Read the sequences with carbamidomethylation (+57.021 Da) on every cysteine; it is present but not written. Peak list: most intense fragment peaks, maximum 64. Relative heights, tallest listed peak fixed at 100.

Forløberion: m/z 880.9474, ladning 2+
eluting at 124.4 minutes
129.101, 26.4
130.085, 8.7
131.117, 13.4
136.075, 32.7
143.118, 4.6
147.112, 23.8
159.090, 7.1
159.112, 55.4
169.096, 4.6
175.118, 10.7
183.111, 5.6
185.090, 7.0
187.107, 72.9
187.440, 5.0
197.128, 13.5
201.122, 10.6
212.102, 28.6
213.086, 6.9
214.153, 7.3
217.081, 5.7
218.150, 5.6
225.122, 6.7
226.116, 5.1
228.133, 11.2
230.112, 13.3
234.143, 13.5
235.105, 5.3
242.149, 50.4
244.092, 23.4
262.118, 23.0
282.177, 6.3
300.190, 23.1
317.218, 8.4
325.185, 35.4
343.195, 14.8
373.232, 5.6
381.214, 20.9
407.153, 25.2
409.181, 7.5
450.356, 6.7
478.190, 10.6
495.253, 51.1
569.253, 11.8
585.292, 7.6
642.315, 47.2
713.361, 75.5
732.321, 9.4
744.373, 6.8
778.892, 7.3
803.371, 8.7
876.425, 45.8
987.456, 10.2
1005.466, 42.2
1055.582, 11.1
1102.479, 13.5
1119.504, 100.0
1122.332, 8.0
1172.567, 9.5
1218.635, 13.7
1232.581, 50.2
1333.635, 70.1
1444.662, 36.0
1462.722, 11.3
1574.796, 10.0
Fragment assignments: {"147.112": "y1", "234.143": "y2", "381.214": "y3", "495.253": "y4", "642.315": "y5", "713.361": "y6", "876.425": "y7", "1005.466": "y8", "1119.504": "y9", "1232.581": "y10", "1333.635": "y11", "1574.796": "y13", "187.107": "b2", "300.190": "b3", "129.101": "y1-H2O", "130.085": "y1-NH3", "987.456": "y8-H2O", "1102.479": "y9-NH3", "1444.662": "y12-NH3", "778.892": "y13-H2O^2+", "169.096": "b2-H2O", "282.177": "b3-H2O", "159.112": "a2", "212.102": "internal-QT-H2O", "214.153": "internal-IQ-CO", "228.133": "internal-IN", "230.112": "internal-QT", "235.105": "internal-YA", "242.149": "internal-IQ", "244.092": "internal-NE", "262.118": "internal-FN", "325.185": "internal-IQT-H2O", "343.195": "internal-IQT", "407.153": "internal-NEY", "478.190": "internal-NEYA", "136.075": "Imm-Y"}
Best hit: SVIQTINEYAFNFSK
Conf.: 0.99
Close rivals: none in contention
Theoretical neutral mass: 1759.8781 Da | Precursor error: +1.2 ppm | Matched intensity: 82% | Bond coverage: 13 of 14 | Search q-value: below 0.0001 | Species: Mytilus edulis | Observed mass: 1759.880 Da | Order not fixed by the main ion series: S1-V2

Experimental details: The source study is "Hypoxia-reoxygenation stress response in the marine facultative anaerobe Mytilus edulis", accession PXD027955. The sample comes from Mytilus edulis. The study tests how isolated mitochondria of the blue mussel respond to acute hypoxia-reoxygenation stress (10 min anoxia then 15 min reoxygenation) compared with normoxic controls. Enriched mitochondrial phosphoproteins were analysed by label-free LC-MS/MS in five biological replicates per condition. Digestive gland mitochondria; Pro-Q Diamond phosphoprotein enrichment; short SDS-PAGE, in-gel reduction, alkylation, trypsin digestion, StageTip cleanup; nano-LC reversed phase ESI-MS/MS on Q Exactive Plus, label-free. The proteins underwent trypsin digestion.